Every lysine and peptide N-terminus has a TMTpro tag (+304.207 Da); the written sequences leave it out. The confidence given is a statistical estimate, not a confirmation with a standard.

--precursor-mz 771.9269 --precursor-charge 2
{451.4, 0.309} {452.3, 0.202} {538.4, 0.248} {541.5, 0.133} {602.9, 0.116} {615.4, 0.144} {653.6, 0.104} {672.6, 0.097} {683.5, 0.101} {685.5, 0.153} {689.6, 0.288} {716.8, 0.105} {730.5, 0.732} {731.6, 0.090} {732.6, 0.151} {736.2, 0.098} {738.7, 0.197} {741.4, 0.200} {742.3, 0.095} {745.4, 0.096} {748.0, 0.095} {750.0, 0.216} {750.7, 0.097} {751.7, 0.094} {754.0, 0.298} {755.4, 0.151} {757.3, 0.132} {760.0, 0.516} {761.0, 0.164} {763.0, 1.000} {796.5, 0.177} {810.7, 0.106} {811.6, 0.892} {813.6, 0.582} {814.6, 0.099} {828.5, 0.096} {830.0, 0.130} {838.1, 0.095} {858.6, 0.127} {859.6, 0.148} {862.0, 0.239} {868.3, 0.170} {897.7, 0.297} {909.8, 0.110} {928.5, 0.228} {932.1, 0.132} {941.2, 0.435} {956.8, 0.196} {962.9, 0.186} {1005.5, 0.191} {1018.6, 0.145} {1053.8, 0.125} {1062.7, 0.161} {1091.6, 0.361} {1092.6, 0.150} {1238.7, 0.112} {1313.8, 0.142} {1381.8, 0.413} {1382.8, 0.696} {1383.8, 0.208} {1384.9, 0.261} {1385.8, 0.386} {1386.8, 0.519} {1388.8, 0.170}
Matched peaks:
ion	m/z
y(1) +K	451.4
y(2) +S	538.4
y(3) +F	685.5
y(4) +Q	813.6
y(5) +D	928.5
y(6) +Y	1091.6
b(1) +F	452.3
b(2) +Y	615.4
b(3) +D	730.5
b(4) +Q	858.6
b(5) +F	1005.5
y(4)-NH3	796.5
prec-H2O^2+	763.0
b(3) isotope	731.6
y(4) isotope	814.6
Top candidate: FYDQFSK [very strong, 99%]
Modified residues: only the fixed ones | Elemental formula: C61[13C]14H109N11[15N]4O19 | Calculated monoisotopic mass: 1541.8375 Da | Mass error: +1.1 ppm | Explained intensity: 31% | Precursor neutral mass: 1541.839 Da

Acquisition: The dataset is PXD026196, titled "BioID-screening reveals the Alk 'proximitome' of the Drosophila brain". The sample derives from Drosophila melanogaster. Recorded for this sample: material: larval brain; extract: streptavidin pull-down of biotinylated proteins. Digestion was done with trypsin. Setup: Orbitrap Fusion Lumos, CID. MS2 resolution: low (0.5 m/z tolerance).